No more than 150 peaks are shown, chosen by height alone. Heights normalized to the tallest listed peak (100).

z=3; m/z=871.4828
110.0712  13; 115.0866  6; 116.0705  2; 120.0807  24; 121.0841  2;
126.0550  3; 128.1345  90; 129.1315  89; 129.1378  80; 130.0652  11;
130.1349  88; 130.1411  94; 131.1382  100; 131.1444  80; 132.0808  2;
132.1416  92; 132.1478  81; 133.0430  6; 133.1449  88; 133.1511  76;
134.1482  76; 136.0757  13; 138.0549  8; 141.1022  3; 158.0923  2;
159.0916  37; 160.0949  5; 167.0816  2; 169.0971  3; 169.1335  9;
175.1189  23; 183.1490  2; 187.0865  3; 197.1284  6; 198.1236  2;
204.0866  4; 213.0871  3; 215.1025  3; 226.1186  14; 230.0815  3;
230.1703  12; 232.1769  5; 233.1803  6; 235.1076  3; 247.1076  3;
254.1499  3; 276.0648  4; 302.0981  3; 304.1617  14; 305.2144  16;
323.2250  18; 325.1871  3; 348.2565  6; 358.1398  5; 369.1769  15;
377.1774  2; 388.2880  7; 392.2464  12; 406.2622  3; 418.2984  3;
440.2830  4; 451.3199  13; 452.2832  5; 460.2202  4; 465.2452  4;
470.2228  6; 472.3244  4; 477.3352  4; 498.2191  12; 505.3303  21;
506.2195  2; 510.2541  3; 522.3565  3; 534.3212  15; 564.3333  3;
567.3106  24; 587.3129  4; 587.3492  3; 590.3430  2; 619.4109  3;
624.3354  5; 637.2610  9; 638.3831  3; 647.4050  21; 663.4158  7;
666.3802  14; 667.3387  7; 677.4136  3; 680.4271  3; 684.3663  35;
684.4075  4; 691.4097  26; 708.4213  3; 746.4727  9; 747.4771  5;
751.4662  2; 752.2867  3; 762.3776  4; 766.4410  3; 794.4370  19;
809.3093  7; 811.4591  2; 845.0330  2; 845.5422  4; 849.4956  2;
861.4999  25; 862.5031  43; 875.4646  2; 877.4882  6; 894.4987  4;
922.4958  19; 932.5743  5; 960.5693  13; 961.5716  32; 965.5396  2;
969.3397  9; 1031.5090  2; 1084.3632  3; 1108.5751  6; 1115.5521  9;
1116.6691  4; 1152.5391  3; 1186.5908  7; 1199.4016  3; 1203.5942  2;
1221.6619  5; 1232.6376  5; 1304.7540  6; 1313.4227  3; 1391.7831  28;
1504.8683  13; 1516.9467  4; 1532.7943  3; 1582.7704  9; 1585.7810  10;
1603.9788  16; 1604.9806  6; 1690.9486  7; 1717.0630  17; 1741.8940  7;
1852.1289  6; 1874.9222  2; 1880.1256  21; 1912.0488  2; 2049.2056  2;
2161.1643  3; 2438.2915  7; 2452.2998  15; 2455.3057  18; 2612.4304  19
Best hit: (tmtpro)-FDVQQWLSSTK(tmtpro)PPLSDR (99%)
PTMs: a TMTpro tag on the N-terminus and a TMTpro tag on K11; Chemical formula: C106[13C]14H188N26[15N]4O34; Calculated mass: 2611.4255 Da; Matched intensity: 64%; Cleavages seen: 13 of 16; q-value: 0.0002; Protein: Ectopic P-granules 5 autophagy tethering factor (Epg5, A0A0G2JZ84); Position in protein: 1765-1781; Species: Rattus norvegicus; Measured neutral mass: 2611.427 Da
Assignments: y1 at 175.1189 | y3 at 377.1774 | y5 at 587.3129 | y6 at 684.3663 | y7 at 1116.6691 | y9 at 1304.7540 | y10 at 1391.7831 | y11 at 1504.8683 | y12 at 1690.9486 | y16 at 2161.1643 | b1 at 452.2832 | b2 at 567.3106 | b3 at 666.3802 | b4 at 794.4370 | b5 at 922.4958 | b6 at 1108.5751 | b7 at 1221.6619 | y1-NH3 at 158.0923 | y6-NH3 at 667.3387 | b11-NH3 at 1912.0488 | a3 at 638.3831 | a4 at 766.4410 | a5 at 894.4987 | p at 2612.4304 | int. PPLSD at 510.2541 | int. SSTK(tmtpro) at 708.4213 | imm. F at 120.0807 | imm. W at 159.0916 | cleaved tag at 305.2144 | reporter ion at 128.1345 | reporter ion at 129.1315 | reporter ion at 129.1378 | reporter ion at 130.1349 | reporter ion at 130.1411 | reporter ion at 131.1382 | reporter ion at 131.1444 | reporter ion at 132.1416 | reporter ion at 132.1478 | reporter ion at 133.1449 | reporter ion at 133.1511 | reporter ion at 134.1482 | imm. F 13C at 121.0841 | imm. W 13C at 160.0949

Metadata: Sample: Rattus norvegicus. Recorded for this sample: material: hippocampus; time: aged (70 weeks old at start); tmt mix: ethanol gavage and water gavage rats; fraction: 20. The proteins were cleaved with trypsin. Recorded on Q Exactive HF.